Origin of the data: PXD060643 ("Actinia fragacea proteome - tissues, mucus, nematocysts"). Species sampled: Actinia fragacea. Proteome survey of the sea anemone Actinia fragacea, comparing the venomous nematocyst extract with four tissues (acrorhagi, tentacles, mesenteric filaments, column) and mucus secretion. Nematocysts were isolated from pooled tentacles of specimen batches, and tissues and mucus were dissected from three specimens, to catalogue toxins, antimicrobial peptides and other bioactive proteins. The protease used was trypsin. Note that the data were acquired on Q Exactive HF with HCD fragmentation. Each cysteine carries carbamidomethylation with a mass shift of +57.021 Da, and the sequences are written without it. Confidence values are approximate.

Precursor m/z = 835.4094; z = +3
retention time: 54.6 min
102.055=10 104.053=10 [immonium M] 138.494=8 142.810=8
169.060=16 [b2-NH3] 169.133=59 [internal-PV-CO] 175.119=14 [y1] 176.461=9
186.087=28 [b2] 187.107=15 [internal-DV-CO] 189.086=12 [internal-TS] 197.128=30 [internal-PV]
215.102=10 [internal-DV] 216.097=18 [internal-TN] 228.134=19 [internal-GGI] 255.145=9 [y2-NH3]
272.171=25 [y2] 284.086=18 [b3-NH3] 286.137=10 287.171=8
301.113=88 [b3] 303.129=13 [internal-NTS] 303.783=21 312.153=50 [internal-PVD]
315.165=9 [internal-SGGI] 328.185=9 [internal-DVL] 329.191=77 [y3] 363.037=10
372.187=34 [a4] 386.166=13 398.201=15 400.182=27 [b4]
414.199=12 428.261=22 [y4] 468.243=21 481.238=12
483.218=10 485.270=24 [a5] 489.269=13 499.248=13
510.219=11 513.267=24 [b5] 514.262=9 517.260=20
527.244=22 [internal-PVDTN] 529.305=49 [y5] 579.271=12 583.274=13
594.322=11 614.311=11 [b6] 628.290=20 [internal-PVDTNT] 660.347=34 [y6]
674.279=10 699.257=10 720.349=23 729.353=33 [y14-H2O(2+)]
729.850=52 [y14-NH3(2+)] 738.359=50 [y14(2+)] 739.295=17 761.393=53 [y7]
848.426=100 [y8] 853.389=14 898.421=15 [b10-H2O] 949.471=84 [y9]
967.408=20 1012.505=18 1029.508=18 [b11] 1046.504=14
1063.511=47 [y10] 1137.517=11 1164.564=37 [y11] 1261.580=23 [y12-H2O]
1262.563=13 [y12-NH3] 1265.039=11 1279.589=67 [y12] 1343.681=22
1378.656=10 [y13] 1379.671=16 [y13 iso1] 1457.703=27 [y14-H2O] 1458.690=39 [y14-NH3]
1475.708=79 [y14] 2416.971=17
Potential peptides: {"GQDVLTTSGGIPVDTNTSTMTVGPR": "high, 99%"}
Modified residues: none
Chemical formula: C103H174N30O40S
Calculated monoisotopic mass: 2503.2224 Da
Precursor error: -6.4 ppm
Observed mass: 2503.206 Da